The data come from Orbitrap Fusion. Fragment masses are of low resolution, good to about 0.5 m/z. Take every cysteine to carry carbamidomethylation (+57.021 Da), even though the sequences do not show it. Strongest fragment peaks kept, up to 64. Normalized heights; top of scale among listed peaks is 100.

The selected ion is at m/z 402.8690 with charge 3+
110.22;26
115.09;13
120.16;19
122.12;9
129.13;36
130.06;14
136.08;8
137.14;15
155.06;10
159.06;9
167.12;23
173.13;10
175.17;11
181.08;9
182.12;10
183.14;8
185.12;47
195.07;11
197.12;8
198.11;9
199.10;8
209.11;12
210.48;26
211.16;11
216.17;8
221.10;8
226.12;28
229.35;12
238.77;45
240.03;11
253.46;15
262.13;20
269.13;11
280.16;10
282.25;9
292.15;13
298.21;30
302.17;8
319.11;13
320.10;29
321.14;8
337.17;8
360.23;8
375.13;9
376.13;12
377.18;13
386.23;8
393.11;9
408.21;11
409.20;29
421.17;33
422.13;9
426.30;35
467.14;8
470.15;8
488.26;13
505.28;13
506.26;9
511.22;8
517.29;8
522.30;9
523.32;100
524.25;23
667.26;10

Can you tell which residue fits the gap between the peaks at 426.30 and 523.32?
gap=97.02; residue=proline (P); residue mass=97.05

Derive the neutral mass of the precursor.
1205.585 Da, calculated as (m/z − 1.00728) × 3.

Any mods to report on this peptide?
Yes. Modification list: a heavy SILAC label on R10.

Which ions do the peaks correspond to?
110.22 -> imm(H), 182.12 -> b2-18, 185.12 -> y1, 298.21 -> y2, 320.10 -> b3-17 or y5^2, 337.17 -> b3, 421.17 -> b4-17, 422.13 -> b4-17 iso1, 426.30 -> y3, 523.32 -> y4, 524.25 -> y4 iso1

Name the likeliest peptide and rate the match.
QAHTMDPQLR(+10), very strong, 99%

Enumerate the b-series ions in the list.
b3.

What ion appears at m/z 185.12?
m/z 185.12, ion y1, the last residue (R), charge 1+.